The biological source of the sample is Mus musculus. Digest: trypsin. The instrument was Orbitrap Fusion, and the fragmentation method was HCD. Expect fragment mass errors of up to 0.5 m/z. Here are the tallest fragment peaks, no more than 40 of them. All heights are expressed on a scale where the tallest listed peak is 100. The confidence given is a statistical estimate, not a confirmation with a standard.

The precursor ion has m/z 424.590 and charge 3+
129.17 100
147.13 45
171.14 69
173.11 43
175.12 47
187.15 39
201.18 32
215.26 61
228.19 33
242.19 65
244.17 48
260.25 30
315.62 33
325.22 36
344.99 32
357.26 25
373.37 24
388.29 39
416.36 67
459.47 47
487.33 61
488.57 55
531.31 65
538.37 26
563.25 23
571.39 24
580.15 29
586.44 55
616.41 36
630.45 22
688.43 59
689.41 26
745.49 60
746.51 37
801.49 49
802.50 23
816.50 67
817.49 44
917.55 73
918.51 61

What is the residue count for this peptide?
Length: 12 residues.

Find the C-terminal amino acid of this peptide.
It is lysine (K).

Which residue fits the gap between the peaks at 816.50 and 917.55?
Peak-to-peak difference 101.05; matches threonine (T), residue mass 101.05.

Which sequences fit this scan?
LGALTAEEVKLK
Confidence in the match: firm, 99%

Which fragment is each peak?
147.13 y1 +K
260.25 y2 +L
388.29 y3 +K
487.33 y4 +V
616.41 y5 +E
745.49 y6 +E
373.37 y6++
816.50 y7 +A
917.55 y8 +T
459.47 y8++
580.15 y11++ +GAL
171.14 b2 +LG
242.19 b3 +A
563.25 b11++
746.51 y6 13C
817.49 y7 13C

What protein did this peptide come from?
KRR1 small subunit processome component homolog (Krr1, Q8BGA5), residues 357 to 368.

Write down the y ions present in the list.
y1, y2, y3, y4, y5, y6, y7, y8 and y11.

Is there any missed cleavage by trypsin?
1, C-terminal to K10.